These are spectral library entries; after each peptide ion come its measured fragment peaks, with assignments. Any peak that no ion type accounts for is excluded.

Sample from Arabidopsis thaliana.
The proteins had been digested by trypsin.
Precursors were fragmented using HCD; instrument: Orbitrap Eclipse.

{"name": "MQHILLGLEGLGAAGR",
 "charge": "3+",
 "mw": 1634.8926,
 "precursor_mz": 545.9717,
 "peakList": [[102.055, 10, "imm. E"], [143.118, 25, "internal LG-28"], [171.112, 26, "internal LG"], [175.119, 19, "y1"], [303.177, 21, "y3"], [374.212, 11, "y4"], [397.161, 15, "b3"], [431.236, 100, "y5"], [510.251, 15, "b4"], [601.340, 50, "y7"], [712.369, 13, "y8-18"], [730.385, 29, "y8"], [793.437, 36, "b7"], [900.499, 11, "y10"], [1092.582, 15, "b10"]]}
Assignment confidence: 0.99

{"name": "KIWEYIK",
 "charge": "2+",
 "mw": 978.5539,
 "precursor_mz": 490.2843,
 "peakList": [[84.080, 81, "imm. K-17"], [86.096, 74, "imm. L/I"], [129.102, 100, "y1-18"], [130.086, 17, "y1-17"], [136.076, 12, "imm. Y"], [147.112, 26, "y1"], [260.197, 8, "y2"], [423.258, 15, "y3"], [429.216, 8, "internal IWE"], [479.194, 22, "internal WEY"], [481.770, 18, "precursor-17^2"], [552.301, 7, "y4"], [720.371, 12, "b5"], [738.382, 59, "y5"], [851.469, 21, "y6"]]}
Assignment confidence: 0.99

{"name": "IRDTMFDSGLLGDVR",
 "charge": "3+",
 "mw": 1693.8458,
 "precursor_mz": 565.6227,
 "peakList": [[120.080, 55, "imm. F"], [274.187, 100, "y2"], [446.235, 63, "y4"], [559.320, 61, "y5"], [617.305, 23, "b5"], [729.424, 14, "y7"], [816.450, 18, "y8"], [879.413, 27, "b7"], [1023.451, 55, "b9"], [1136.529, 12, "b10"], [1137.525, 14, "b10 iso1"]]}
Assignment confidence: 0.99